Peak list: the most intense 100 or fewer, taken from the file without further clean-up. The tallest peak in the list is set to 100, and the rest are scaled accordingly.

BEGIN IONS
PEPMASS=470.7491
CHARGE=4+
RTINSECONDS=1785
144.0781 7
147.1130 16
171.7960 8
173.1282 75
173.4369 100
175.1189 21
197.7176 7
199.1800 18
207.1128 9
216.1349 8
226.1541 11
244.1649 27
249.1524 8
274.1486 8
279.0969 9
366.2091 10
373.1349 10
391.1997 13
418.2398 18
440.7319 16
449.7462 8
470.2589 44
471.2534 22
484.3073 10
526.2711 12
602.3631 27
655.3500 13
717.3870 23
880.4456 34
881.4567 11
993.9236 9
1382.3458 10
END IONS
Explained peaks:
173.1282: a_2+
175.1189: y_1+
373.1349: internal DEQ
418.2398: y_3+
440.7319: y_7++
470.2589: internal EQLV
602.3631: y_5+
717.3870: y_6+
880.4456: y_7+
881.4567: y_7+ isotope
Proposed sequence: SLSKDEQLVYDAIKDR
Confidence: probable, 90%
Bonds covered: 5 of 15
Source protein: DNA topoisomerase (CD630_24040, Q181Z2)
Precursor neutral mass: 1878.967 Da
Stretches of unproven order: S1-V9, A12-I13, K14-D15

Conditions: This sample is of Clostridioides difficile 630 origin. Sample details: strain: 630; material: cell lysate; extract: RNA-bait pull-down eluate (streptavidin beads). Cleavage enzyme: trypsin. Instrument and fragmentation method: Orbitrap Fusion, HCD.